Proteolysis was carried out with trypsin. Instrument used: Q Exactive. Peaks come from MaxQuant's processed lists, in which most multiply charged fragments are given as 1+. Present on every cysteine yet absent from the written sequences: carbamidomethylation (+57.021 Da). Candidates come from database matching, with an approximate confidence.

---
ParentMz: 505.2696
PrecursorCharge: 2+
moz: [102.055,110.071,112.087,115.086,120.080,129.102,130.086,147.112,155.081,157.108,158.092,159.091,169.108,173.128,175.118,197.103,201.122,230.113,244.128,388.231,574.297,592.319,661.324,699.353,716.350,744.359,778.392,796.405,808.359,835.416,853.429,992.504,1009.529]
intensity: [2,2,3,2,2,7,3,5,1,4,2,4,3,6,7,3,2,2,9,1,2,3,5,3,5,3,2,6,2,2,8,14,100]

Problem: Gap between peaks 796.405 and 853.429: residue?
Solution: The interval measures 57.024 and matches glycine (G), residue mass 57.021.

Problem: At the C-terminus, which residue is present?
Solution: R, that is, arginine.

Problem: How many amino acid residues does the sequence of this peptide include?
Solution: 9 amino acid residues.

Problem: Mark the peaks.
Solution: y(1) = 175.12; y(6) = 699.35; y(7) = 796.41; y(8) = 853.43; b(6) = 592.32; b(7) = 778.39; b(8) = 835.42; y(1)-H2O = 157.11; y(1)-NH3 = 158.09; b(2)-NH3 = 197.10; precursor = 1009.53; imm R-NH3 = 112.09; imm W = 159.09

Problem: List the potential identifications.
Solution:
  RGPPPSWGR (confidence 99%)

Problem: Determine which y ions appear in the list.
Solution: y1, y6, y7 and y8.

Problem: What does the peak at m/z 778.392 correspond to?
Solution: It is b(7) at m/z 778.392: the first 7 residues (RGPPPSW), charge 1+.

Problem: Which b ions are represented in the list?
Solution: b6, b7 and b8.